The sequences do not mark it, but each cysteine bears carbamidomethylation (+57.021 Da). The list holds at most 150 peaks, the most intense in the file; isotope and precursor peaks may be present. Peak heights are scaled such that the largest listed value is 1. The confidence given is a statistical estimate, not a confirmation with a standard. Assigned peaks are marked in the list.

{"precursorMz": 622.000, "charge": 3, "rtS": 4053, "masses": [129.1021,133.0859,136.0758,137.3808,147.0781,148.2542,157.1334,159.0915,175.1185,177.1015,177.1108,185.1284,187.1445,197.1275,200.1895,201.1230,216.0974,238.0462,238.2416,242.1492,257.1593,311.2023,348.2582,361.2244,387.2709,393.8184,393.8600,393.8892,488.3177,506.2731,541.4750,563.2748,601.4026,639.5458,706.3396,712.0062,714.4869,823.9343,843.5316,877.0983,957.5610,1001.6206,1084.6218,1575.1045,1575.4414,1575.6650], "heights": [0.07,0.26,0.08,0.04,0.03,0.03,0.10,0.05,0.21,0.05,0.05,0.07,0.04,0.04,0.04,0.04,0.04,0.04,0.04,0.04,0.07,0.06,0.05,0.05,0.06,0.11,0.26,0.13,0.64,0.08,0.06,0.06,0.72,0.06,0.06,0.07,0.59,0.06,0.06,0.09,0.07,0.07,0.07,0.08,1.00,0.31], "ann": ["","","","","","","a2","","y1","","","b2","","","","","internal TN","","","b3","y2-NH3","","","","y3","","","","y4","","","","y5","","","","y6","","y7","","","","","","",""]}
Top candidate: LAGFSSETNNELITLVR
Reliability: 0.99
Modifications: none | Formula: C81H134N22O28 | Cleavages seen: 8 of 16 | Source protein: dihydropyrimidinase (A0A3Q0KI64)

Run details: The sample was prepared from Schistosoma mansoni. Sample details: material: esophageal fragment of adult worm; time: adult, 45 days after mouse infection. Digestion protease: trypsin. Acquisition was done on Q Exactive HF.